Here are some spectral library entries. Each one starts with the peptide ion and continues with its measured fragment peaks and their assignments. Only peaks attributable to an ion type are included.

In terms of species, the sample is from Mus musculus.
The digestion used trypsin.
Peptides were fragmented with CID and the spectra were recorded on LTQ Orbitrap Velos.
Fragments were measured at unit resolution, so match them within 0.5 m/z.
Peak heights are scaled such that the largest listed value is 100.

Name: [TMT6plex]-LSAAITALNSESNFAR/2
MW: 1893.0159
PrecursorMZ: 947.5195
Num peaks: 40
343.26 16 b1
376.25 6 y3-NH3
402.16 7 a2
430.34 21 b2
473.36 10 a3
501.36 29 b3
544.44 7 a4
572.38 67 b4
573.30 8 b4 13C
594.32 21 y5
657.53 6 a5
685.40 46 b5
686.28 7 b5 13C
768.50 8 b6-H2O
786.53 34 b6
810.38 10 y7
839.50 20 b7-H2O
857.56 22 b7
924.30 24 y8
938.78 42 precursor-H2O 2+
970.57 19 b8
1037.45 33 y9
1038.42 8 y9 13C
1084.63 13 b9
1108.47 34 y10
1109.52 8 y10 13C
1171.60 7 b10
1209.53 100 y11
1210.53 22 y11 13C
1282.74 6 b11-H2O
1300.68 18 b11
1322.55 48 y12
1323.52 9 y12 13C
1393.66 37 y13
1394.61 10 y13 13C
1464.65 16 y14
1465.76 7 y14 13C
1551.68 64 y15
1552.69 11 y15 13C
1719.82 10 b15
Match probability: 99%

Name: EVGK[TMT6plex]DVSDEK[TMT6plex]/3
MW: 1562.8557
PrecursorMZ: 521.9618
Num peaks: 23
370.74 31 b5-H2O 2+
376.29 35 y1
379.77 58 b5 2+
403.69 5 y5 2+
429.22 67 b6 2+
463.72 17 b7-H2O 2+
472.71 14 b7 2+
487.28 9 y2-H2O
505.34 73 y2
506.36 9 y2 13C
516.05 64 precursor-H2O 3+
530.26 16 b8 2+
594.93 7 b9 2+
620.28 58 y3
643.43 27 b4
689.36 5 y4-H2O
707.39 100 y4
708.28 10 y4 13C
740.47 6 b5-H2O
758.38 17 b5
759.35 4 b5 13C
806.43 15 y5
921.57 5 y6
Match probability: 99%

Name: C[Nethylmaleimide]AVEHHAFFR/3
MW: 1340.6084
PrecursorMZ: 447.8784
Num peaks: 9
339.24 65 y5 2+
401.67 29 b6 2+
407.80 76 y6 2+
441.89 63 precursor-H2O 3+
463.31 34 y7-H2O 2+
472.35 61 y7 2+
521.78 100 y8 2+
528.09 37 b4
540.31 41 y4
Match probability: 99%

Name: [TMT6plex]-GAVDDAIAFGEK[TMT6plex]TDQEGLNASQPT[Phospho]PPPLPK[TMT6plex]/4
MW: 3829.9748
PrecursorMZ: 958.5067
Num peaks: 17
439.38 21 y6 2+ or b3-H2O
473.31 13 y2
529.42 8 y8-H3PO4 2+
578.56 40 y8 2+
683.56 6 y4
780.51 8 y5
817.09 4 b12 2+
877.71 6 y6
934.23 36 precursor-H3PO4 4+
942.93 8 y16-H3PO4 2+
1053.66 5 b16 2+
1155.60 8 y8
1195.76 7 b19 2+
1231.39 7 b20 2+
1329.90 15 b22-H2O 2+
1338.88 100 b22 2+
1428.88 25 b24-H3PO4 2+
Match probability: 98%